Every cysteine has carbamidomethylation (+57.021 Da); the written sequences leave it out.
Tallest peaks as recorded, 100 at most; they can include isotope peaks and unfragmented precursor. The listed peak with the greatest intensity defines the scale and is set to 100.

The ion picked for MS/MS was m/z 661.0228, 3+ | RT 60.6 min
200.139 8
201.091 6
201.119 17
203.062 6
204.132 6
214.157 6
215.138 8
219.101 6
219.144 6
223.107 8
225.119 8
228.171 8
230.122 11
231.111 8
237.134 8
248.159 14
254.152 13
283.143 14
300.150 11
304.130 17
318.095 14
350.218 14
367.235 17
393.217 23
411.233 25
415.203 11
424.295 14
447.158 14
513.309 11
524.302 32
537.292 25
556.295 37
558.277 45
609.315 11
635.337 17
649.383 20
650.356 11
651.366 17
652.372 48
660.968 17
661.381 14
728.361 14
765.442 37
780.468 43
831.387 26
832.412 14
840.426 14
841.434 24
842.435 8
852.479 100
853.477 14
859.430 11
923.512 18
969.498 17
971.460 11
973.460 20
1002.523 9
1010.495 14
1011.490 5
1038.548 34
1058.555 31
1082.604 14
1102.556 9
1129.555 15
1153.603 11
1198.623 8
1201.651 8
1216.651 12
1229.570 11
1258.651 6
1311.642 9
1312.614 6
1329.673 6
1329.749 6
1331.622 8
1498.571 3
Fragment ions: 248.159 [y2 +TK], 524.302 [y4 +LY], 652.372 [y5 +Q], 765.442 [y6 +L], 852.479 [y7 +S], 923.512 [y8 +A], 1038.548 [y9 +D], 1258.651 [y11 +GY], 228.171 [b2 +KV], 424.295 [b4 +PV], 780.468 [b8], 1058.555 [b10 +YD], 393.217 [y3-18], 635.337 [y5-17], 556.295 [b11-18^2], 1198.623 [b12-18], 254.152 [PVG internal], 367.235 [PVGI internal], 853.477 [y7 isotope]
First choice: KVPVGIEGYDASLQLYTK
Probability correct: 99%
Runners-up: n/a
Mods: none
Molecular formula: C91H145N21O28
Theoretical neutral mass: 1980.0568 Da

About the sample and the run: Species: Oncorhynchus mykiss. The sample: material: posterior intestinal mucosa; treatment: Yersinia ruckeri biotype 2 (A7959-11) bath exposure; time: 3 days post exposure; extract: FASP tryptic digest. Cleavage enzyme: trypsin. Measured on TripleTOF 5600.